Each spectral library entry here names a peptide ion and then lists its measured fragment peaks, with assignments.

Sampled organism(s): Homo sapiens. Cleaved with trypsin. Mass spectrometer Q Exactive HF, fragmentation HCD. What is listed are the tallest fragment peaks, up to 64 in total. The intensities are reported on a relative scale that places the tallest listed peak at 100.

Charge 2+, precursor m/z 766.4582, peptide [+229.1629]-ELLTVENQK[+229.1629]
[110.072,8.57];
[136.076,10.02];
[167.104,8.34];
[173.150,9.97];
[175.119,5.38];
[176.160,5.92];
[176.166,13.34];
[185.127,12.29];
[186.153,7.48];
[188.160,5.49];
[188.166,11.22];
[211.144,6.89];
[229.173,4.51];
[230.170,100.00] = tag ion;
[230.177,76.12];
[242.149,25.93];
[273.212,13.64];
[273.219,16.61];
[301.207,27.58];
[301.214,38.67];
[330.240,4.92];
[331.217,12.48] = a(1);
[357.175,9.01];
[358.235,7.23];
[359.212,33.98] = b(1);
[372.244,5.35];
[376.246,4.75];
[376.275,23.64] = y(1);
[384.296,4.81];
[386.303,9.51];
[414.297,48.54];
[416.256,7.88];
[444.302,7.04] = a(2);
[472.297,24.11] = b(2);
[473.262,11.96];
[485.368,7.90];
[486.373,9.79];
[487.271,24.01];
[504.334,5.83] = y(2);
[513.364,24.43];
[514.368,43.88];
[584.401,6.80];
[585.382,11.74] = b(3);
[585.406,19.80];
[603.414,9.58];
[606.366,5.00];
[618.377,10.57] = y(3);
[642.403,5.14];
[668.418,8.86] = b(4)-H2O;
[686.429,17.78] = b(4);
[747.420,10.54] = y(4);
[760.337,12.09];
[772.459,34.43];
[785.497,5.49] = b(5);
[846.489,6.56] = y(5);
[861.419,7.92];
[914.538,6.95] = b(6);
[947.537,6.92] = y(6);
[1045.647,6.78];
[1060.621,4.75] = y(7);
[1373.786,4.50];
[1374.593,7.43];
[1374.788,6.43];
[1377.790,6.91]
Probability correct: 0.99

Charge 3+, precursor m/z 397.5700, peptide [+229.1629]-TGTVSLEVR
[110.072,100.00];
[111.069,1.03];
[115.087,1.22];
[120.081,1.19];
[125.108,1.21];
[141.102,4.16];
[158.092,2.10] = y(1)-NH3;
[167.081,1.13];
[173.129,4.06];
[173.150,3.14];
[175.119,4.54] = y(1);
[175.156,1.34];
[176.160,2.23];
[176.166,1.76];
[183.113,1.12];
[185.092,3.10];
[186.153,1.33];
[188.160,1.09];
[201.124,2.00];
[209.137,1.29];
[213.087,31.47];
[230.170,18.08] = tag ion;
[230.176,3.78];
[235.119,1.27];
[248.180,1.91];
[248.187,1.10];
[251.150,1.40];
[257.161,1.21] = y(2)-NH3;
[269.189,1.36];
[274.187,5.49] = y(2);
[277.187,4.37];
[287.191,6.05];
[288.145,1.33];
[291.184,2.94];
[303.222,7.18] = a(1);
[313.206,3.70];
[315.259,1.89];
[329.239,2.13];
[330.232,1.59];
[331.217,43.38] = b(1);
[332.135,3.06];
[343.254,2.75];
[348.244,1.58];
[350.146,1.72];
[358.229,1.38];
[372.280,2.58];
[376.276,11.80];
[388.239,3.45] = b(2);
[400.275,6.06];
[403.230,3.20] = y(3);
[416.306,16.87];
[426.291,7.39];
[444.302,63.67];
[445.261,2.28];
[457.298,1.96];
[461.292,4.07] = a(3);
[471.277,2.78] = b(3)-H2O;
[489.287,7.52] = b(3);
[516.314,1.90] = y(4);
[553.367,14.62];
[581.362,14.64];
[588.356,1.01] = b(4);
[603.346,4.27] = y(5);
[632.345,1.19]
Probability correct: 0.99

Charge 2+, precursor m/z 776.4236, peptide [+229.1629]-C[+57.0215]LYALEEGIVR
[110.072,30.06];
[112.087,8.35] = imm. R-NH3;
[116.071,8.93];
[120.081,19.34];
[136.076,26.91] = imm. Y;
[142.097,10.19];
[158.092,17.91] = y(1)-NH3;
[159.092,23.49];
[169.133,8.64];
[173.150,12.30];
[175.119,78.84] = y(1);
[185.128,6.89] = int AL;
[186.153,13.70];
[188.160,10.83];
[197.129,13.47];
[213.087,6.94];
[215.139,6.90] = int LE-CO;
[230.170,100.00] = tag ion;
[230.176,34.21];
[235.108,6.50] = int YA;
[241.082,6.83];
[243.134,11.70] = int LE;
[257.161,20.15] = y(2)-NH3;
[274.187,9.77] = y(2);
[285.173,20.55];
[300.155,7.05] = int EGI;
[304.367,7.11];
[348.191,8.07] = int LYA;
[362.205,46.65] = a(1);
[376.275,24.38];
[382.225,29.20];
[384.296,16.33];
[388.239,7.02];
[390.201,61.00] = b(1);
[400.282,7.10];
[444.293,42.38] = y(4);
[446.743,12.92];
[457.303,13.30];
[475.290,14.29] = a(2);
[495.269,6.82];
[503.285,33.85] = b(2);
[533.813,6.44];
[554.402,9.51];
[573.336,24.54] = y(5);
[638.353,9.61] = a(3);
[659.807,23.99];
[666.348,47.70] = b(3);
[685.414,7.48];
[737.385,70.36] = b(4);
[755.420,12.47];
[780.498,14.18];
[815.462,10.61] = y(7);
[850.469,34.04] = b(5);
[886.500,16.61] = y(8);
[892.478,9.16];
[979.513,24.64] = b(6);
[1049.562,21.41] = y(9);
[1108.555,12.58] = b(7);
[1162.646,21.45] = y(10);
[1165.576,27.60] = b(8);
[1322.679,11.05];
[1393.717,18.67];
[1394.714,21.45];
[1397.723,46.34]
Probability correct: 0.99

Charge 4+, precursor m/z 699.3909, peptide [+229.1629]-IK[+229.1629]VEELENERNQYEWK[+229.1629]
[110.072,19.82];
[120.081,14.49];
[136.076,21.53] = imm. Y;
[159.092,12.65] = imm. W;
[173.150,6.12];
[175.119,9.49];
[176.160,7.96];
[185.127,14.91];
[188.160,9.66];
[230.170,100.00] = tag ion;
[230.176,38.36];
[248.181,10.50];
[301.251,7.97];
[315.259,12.85] = a(1);
[329.246,8.14];
[336.762,6.20];
[343.254,21.27] = b(1);
[350.760,11.22] = b(2)^2;
[369.249,16.48];
[376.276,55.27] = y(1);
[384.296,15.06];
[386.296,7.02];
[408.217,10.17];
[432.236,6.78];
[442.329,5.55];
[456.338,10.91];
[457.342,15.38];
[464.815,13.99] = b(4)^2;
[473.329,10.19];
[475.345,8.68];
[515.339,5.87];
[529.337,16.10] = b(5)^2;
[535.280,6.48];
[562.355,30.36] = y(2);
[563.275,6.39];
[570.426,20.28];
[585.879,6.64] = b(6)^2;
[626.835,8.03] = y(7)^2;
[650.400,15.87] = b(7)^2;
[656.334,17.12];
[657.450,6.64];
[666.709,6.46];
[671.473,10.20];
[673.388,6.25] = y(3)-H2O;
[682.352,6.14] = y(8)-H2O^2;
[691.398,14.75] = y(3);
[707.421,10.59] = b(8)^2;
[745.400,7.00];
[748.376,6.15] = y(9)^2;
[771.943,7.79] = b(9)^2;
[836.560,11.61];
[841.479,6.25] = b(10)-NH3^2;
[854.461,10.49] = y(4);
[869.441,5.91] = y(11)^2;
[879.474,12.83];
[879.808,23.51];
[1029.591,9.57];
[1048.018,5.33] = y(14)^2;
[1069.593,10.57];
[1096.562,6.90] = y(6);
[1117.097,7.49] = b(14)^2;
[1239.707,22.60];
[1240.148,5.84];
[1241.146,8.74]
Probability correct: 0.99

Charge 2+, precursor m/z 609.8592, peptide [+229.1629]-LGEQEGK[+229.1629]
[110.072,3.74];
[158.092,2.90];
[158.136,1.39];
[159.133,1.40];
[173.150,7.04];
[175.119,5.97];
[175.156,3.58];
[176.160,5.75];
[185.127,1.54];
[186.153,4.71];
[187.071,2.38];
[188.160,7.87];
[208.175,5.68];
[208.181,3.45];
[229.167,2.14];
[229.186,1.34];
[230.170,100.00] = tag ion;
[230.176,9.11];
[240.098,1.81];
[248.180,1.77];
[258.109,1.71];
[276.167,4.08];
[315.129,2.36] = int GEQ;
[315.259,16.37] = a(1);
[331.217,1.33];
[343.254,14.76] = b(1);
[372.280,1.48] = a(2);
[376.275,8.06] = y(1);
[384.296,8.31];
[400.276,8.19] = b(2);
[433.297,25.63] = y(2);
[458.281,2.66];
[501.323,9.61] = a(3);
[529.318,17.88] = b(3);
[542.314,1.95];
[544.327,2.21] = y(3)-H2O;
[546.344,2.62];
[562.340,10.41] = y(3);
[577.856,4.59];
[600.854,1.68] = precursor-H2O^2;
[601.346,1.65] = precursor-NH3^2;
[629.382,5.00] = a(4);
[657.377,11.10] = b(4);
[672.389,1.50] = y(4)-H2O;
[673.372,4.48] = y(4)-NH3;
[690.398,8.95] = y(4);
[719.334,2.17];
[758.424,6.26] = a(5);
[761.434,1.78];
[786.419,11.19] = b(5);
[819.440,3.86] = y(5);
[843.441,3.69] = b(6);
[861.451,7.77];
[876.462,24.65] = y(6);
[908.477,1.48];
[989.546,11.54];
[996.572,3.17];
[1031.556,1.72];
[1043.562,4.41];
[1046.567,3.94];
[1059.576,2.24];
[1060.583,21.55];
[1061.583,31.47];
[1063.592,20.37]
Probability correct: 0.99